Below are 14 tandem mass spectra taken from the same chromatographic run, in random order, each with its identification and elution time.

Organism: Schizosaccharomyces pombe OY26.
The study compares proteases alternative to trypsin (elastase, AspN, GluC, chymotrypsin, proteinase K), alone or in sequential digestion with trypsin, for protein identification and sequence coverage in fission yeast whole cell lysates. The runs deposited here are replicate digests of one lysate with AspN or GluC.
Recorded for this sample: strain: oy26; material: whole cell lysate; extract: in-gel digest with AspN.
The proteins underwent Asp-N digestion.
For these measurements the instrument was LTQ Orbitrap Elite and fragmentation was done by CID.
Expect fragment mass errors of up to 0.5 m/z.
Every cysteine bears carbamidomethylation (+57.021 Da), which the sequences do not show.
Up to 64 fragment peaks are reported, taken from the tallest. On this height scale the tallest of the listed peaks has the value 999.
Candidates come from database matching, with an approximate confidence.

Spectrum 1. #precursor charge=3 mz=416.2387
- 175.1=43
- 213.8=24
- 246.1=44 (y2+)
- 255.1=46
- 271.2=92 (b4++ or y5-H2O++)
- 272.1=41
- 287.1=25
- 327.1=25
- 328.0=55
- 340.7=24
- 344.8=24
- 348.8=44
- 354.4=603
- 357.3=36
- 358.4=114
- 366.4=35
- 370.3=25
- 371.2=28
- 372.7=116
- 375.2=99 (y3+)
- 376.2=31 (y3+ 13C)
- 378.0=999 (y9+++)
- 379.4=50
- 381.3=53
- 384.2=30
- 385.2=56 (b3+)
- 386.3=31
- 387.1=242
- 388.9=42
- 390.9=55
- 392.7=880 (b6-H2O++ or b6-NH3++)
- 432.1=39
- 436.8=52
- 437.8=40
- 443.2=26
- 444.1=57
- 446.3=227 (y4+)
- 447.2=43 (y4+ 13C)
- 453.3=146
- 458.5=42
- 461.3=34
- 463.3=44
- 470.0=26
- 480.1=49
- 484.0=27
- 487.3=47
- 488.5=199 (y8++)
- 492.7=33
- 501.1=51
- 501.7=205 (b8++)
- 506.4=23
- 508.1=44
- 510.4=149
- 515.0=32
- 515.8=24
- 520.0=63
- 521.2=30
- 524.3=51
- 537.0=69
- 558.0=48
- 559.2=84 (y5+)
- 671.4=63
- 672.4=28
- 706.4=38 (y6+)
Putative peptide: DRLRFIAERA 0.99
Elution time: 52.5 minutes

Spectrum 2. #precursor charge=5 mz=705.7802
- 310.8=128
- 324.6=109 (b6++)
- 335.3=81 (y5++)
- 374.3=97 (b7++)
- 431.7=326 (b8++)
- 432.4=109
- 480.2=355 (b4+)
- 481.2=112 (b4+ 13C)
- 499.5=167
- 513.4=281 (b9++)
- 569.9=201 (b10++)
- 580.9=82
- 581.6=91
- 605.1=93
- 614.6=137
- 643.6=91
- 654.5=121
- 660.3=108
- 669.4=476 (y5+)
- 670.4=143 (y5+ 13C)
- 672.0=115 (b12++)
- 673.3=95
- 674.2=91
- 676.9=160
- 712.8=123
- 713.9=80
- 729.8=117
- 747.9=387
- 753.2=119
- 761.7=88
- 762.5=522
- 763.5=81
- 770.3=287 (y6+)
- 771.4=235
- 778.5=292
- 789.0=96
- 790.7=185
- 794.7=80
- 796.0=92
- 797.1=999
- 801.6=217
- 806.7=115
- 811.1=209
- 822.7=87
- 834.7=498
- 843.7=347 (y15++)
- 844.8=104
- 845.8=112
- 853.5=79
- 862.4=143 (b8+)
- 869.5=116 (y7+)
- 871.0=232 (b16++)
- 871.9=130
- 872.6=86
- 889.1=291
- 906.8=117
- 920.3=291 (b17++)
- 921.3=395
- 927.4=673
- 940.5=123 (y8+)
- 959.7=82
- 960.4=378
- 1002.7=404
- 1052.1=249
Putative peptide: DRAHPAVDYLFGRAGNVYVGGKLQAVTPIRHF 0.99
Elution time: 86.0 minutes

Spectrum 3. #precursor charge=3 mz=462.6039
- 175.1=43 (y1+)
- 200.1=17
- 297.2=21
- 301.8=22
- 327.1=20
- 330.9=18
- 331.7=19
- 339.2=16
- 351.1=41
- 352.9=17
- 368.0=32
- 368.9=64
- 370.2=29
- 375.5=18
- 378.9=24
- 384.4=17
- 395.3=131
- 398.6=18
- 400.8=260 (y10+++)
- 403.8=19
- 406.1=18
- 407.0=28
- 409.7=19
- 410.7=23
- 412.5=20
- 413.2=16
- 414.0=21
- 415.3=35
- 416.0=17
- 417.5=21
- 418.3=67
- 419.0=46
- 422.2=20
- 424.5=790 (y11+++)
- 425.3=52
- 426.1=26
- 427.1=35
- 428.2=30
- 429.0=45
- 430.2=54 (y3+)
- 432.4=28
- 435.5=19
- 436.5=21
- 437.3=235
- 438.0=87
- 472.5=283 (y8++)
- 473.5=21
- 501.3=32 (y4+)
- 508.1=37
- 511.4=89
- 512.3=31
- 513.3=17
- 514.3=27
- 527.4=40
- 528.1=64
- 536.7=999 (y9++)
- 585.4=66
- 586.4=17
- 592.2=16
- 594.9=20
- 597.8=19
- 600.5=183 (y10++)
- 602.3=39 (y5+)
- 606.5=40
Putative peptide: DAKKNQVTAVRR 0.99
Elution time: 27.5 minutes

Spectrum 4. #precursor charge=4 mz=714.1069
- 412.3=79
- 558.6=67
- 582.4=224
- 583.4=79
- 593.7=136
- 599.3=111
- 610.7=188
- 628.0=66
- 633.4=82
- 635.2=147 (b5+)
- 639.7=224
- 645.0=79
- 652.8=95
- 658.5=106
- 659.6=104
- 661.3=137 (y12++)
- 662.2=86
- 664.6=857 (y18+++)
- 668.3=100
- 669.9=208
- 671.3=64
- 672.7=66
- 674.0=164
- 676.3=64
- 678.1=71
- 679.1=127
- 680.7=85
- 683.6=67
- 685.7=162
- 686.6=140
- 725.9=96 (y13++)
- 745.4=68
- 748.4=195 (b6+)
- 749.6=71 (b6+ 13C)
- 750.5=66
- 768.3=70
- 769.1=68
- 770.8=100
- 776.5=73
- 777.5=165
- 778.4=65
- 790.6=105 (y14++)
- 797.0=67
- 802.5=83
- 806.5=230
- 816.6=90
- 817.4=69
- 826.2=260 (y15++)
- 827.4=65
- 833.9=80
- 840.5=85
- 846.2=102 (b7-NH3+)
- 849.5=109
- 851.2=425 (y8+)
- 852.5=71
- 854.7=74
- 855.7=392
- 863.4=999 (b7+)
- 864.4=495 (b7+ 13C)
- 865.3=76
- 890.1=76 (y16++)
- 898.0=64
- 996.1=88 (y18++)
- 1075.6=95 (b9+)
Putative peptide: DREAYIDPDKAEESRVKGNELFKSG 0.99
Elution time: 63.2 minutes

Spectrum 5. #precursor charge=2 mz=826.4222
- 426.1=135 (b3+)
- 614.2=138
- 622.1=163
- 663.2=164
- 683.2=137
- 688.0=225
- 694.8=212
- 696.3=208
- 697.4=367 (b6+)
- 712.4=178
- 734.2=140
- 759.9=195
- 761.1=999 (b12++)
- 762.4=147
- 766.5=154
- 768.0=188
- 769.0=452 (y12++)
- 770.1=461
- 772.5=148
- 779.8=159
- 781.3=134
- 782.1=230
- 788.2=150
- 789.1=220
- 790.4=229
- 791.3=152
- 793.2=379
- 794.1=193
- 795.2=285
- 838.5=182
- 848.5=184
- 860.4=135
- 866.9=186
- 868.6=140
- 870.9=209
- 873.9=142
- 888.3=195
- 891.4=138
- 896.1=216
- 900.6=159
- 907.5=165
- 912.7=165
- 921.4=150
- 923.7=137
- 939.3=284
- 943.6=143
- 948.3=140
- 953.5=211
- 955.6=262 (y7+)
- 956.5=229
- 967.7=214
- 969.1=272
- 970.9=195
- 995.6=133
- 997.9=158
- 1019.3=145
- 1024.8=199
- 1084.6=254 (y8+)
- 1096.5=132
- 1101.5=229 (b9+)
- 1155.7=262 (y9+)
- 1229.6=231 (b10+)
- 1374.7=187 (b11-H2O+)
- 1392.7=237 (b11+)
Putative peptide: DYFAAEFKEKYKI 0.99
Elution time: 77.5 minutes

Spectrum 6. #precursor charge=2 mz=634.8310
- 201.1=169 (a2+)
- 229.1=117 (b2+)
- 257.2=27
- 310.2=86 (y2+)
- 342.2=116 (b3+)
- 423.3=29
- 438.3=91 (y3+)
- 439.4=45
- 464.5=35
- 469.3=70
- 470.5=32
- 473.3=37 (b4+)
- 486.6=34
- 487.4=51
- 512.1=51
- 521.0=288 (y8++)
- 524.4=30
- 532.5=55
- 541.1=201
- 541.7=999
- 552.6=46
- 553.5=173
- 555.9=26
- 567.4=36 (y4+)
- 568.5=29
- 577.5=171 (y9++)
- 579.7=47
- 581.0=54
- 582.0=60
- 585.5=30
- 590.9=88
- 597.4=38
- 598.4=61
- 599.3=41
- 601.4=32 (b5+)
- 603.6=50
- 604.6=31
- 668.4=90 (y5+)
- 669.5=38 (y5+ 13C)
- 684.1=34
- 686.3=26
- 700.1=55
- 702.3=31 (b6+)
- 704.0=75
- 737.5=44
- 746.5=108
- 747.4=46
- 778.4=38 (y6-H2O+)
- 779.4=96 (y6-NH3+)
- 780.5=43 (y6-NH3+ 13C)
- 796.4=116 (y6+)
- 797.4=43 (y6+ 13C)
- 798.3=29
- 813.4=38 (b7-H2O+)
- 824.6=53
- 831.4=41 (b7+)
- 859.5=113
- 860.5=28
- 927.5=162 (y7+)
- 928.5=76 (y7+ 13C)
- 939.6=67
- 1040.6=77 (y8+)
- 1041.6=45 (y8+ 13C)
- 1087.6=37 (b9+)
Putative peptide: DILMQTEKKY 0.99
Elution time: 59.5 minutes

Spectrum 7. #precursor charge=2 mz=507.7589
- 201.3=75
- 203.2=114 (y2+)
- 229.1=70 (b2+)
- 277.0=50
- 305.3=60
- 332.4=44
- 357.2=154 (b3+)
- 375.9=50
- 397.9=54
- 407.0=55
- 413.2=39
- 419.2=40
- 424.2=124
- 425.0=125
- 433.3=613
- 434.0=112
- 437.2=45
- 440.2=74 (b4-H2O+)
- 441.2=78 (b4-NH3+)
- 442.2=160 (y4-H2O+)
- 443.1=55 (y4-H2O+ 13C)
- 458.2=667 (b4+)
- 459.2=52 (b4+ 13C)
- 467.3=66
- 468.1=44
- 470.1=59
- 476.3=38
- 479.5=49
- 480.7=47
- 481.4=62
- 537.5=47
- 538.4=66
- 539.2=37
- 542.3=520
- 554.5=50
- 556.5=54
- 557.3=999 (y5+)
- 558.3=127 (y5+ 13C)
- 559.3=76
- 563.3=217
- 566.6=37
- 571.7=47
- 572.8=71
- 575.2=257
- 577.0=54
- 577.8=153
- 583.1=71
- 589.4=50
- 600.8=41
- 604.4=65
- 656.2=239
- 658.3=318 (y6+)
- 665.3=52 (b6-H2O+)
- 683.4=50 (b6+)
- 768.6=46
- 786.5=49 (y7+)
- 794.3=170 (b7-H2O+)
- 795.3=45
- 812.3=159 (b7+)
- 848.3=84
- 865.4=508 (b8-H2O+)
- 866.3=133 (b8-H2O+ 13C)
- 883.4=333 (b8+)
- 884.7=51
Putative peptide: DLQTPQEAL 0.99
Elution time: 88.1 minutes

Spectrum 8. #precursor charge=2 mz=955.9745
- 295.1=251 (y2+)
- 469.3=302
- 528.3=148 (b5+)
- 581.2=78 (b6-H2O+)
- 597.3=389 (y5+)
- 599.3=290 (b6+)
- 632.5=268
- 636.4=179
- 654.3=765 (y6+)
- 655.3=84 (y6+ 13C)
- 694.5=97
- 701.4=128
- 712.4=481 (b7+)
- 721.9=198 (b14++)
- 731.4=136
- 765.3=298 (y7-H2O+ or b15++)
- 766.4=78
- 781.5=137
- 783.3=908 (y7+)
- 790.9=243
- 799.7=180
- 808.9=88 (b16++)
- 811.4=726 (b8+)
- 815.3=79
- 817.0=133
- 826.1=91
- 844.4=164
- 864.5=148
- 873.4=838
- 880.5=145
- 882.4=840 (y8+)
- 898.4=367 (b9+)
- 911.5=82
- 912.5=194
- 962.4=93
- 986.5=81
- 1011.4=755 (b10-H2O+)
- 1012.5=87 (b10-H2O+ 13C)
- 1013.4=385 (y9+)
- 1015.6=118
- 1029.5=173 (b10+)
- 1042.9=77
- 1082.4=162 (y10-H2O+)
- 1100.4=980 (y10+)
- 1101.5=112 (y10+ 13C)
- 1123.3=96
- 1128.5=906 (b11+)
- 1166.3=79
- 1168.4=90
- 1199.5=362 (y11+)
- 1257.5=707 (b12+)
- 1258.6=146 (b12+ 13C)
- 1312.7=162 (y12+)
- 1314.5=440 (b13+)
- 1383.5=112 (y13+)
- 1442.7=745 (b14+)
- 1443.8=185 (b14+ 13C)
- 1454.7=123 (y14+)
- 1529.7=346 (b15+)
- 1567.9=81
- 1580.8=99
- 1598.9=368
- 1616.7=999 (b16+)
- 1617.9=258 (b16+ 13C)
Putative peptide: DEVIAALVSMVEGKSSFE 0.99
Elution time: 133.0 minutes

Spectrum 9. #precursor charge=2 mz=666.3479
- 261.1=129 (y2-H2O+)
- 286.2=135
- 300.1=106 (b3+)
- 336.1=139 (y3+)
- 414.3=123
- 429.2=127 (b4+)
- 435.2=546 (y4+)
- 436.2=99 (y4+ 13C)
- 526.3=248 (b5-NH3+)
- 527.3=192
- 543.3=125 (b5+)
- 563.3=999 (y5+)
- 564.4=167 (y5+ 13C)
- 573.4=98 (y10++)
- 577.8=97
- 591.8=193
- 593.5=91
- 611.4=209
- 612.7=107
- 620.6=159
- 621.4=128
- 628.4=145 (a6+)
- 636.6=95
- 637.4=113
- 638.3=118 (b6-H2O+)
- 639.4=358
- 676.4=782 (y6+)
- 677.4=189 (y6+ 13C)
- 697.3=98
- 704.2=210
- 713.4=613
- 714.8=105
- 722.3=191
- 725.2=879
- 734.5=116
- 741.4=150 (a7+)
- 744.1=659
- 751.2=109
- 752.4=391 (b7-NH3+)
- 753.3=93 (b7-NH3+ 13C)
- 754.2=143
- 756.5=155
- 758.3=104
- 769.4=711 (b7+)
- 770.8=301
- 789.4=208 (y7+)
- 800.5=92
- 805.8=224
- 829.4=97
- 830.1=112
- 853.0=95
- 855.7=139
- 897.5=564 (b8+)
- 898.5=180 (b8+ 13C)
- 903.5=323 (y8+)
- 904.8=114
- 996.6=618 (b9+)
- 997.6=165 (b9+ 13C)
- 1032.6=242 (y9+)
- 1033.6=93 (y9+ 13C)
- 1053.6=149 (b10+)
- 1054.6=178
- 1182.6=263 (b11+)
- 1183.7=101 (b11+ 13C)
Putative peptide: DAIENILKVGEM 0.99
Elution time: 114.1 minutes

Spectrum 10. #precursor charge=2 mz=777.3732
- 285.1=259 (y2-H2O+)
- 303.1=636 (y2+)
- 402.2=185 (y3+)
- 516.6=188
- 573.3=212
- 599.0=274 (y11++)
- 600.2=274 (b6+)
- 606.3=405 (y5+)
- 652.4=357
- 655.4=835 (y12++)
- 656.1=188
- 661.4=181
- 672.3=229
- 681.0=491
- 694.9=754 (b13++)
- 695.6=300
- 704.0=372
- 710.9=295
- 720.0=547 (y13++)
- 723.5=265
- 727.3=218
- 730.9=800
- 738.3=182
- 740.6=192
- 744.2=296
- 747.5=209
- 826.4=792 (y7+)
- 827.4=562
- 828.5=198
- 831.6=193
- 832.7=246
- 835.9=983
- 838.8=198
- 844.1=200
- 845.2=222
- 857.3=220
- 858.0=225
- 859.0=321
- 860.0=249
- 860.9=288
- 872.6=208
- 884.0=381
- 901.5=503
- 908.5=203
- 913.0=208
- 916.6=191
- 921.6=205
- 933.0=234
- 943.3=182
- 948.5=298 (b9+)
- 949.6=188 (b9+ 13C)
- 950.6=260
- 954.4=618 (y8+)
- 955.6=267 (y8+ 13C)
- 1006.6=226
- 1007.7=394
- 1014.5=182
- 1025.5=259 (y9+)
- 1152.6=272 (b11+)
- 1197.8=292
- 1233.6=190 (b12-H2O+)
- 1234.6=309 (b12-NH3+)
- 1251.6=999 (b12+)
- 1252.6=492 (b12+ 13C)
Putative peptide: DELGNAKGYGFVHF 0.99
Elution time: 88.2 minutes

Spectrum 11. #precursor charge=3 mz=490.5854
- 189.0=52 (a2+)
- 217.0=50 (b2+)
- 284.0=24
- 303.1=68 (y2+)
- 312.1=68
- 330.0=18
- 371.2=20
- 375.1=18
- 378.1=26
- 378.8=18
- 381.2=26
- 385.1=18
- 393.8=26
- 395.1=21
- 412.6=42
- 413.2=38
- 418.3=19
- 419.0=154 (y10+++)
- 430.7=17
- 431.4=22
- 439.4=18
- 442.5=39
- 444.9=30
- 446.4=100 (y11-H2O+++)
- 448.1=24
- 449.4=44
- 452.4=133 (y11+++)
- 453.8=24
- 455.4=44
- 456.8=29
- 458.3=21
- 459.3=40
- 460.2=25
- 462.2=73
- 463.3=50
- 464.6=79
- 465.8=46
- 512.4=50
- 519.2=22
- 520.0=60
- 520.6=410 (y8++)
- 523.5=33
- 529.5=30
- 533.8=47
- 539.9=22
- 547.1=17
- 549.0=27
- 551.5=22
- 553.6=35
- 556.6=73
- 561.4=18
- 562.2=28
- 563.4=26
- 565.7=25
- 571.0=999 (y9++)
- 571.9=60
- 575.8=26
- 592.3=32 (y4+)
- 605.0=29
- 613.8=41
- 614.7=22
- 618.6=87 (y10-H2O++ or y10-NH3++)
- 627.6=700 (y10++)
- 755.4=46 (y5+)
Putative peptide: DTLTVGKYCEKR 0.99
Elution time: 42.6 minutes

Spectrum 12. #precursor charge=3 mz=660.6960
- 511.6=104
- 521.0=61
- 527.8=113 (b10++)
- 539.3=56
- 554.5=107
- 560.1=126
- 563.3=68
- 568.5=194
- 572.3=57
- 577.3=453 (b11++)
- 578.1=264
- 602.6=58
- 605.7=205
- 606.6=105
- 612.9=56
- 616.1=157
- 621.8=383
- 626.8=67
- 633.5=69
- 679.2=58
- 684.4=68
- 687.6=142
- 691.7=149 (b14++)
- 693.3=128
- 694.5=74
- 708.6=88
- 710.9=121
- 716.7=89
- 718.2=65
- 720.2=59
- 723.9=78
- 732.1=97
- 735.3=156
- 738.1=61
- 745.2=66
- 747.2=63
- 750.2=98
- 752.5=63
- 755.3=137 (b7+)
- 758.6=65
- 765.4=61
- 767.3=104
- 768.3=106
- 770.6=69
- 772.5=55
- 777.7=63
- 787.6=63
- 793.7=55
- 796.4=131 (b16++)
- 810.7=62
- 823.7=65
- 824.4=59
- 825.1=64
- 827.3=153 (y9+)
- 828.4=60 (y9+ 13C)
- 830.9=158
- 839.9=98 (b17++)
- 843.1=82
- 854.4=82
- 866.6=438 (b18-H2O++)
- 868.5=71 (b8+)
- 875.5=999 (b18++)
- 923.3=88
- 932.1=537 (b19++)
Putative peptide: DTPSRVVIEGVGNGPLSALV 0.99
Elution time: 118.0 minutes

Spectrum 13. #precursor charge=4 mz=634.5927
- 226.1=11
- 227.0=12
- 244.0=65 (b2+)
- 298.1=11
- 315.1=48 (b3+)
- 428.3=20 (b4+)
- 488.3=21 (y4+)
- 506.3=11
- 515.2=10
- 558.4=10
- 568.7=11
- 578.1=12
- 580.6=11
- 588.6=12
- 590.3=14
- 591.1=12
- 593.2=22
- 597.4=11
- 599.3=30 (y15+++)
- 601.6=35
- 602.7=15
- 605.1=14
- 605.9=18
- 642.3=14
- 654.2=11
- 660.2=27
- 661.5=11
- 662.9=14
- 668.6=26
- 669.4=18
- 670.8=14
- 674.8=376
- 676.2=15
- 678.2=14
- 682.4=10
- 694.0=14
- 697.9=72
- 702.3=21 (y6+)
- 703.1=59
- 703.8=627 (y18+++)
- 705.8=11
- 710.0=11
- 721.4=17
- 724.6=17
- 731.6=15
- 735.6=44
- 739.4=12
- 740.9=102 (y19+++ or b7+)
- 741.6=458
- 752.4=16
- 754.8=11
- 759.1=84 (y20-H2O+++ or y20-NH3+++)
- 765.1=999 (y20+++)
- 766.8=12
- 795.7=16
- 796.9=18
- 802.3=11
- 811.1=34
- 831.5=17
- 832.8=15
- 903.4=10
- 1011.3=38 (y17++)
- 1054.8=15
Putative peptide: DQALSPEMNTVKKYVETISRLL 0.99
Elution time: 127.7 minutes

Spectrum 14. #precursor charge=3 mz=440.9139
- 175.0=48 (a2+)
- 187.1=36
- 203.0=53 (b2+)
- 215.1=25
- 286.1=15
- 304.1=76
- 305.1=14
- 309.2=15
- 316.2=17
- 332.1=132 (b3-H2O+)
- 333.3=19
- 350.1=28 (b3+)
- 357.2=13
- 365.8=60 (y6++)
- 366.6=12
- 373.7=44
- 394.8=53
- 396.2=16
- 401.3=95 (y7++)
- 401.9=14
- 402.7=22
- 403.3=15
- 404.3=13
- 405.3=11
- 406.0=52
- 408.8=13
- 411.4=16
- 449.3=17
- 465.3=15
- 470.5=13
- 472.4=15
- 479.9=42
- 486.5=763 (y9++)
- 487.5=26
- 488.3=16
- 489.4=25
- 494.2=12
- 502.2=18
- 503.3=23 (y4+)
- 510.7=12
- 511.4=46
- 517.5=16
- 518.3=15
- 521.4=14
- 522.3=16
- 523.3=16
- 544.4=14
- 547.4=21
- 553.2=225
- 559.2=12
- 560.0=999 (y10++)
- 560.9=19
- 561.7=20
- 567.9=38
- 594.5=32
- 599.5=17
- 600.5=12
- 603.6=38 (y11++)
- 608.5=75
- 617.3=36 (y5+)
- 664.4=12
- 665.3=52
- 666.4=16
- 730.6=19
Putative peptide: DSFVAALNSRLK 0.99
Elution time: 77.9 minutes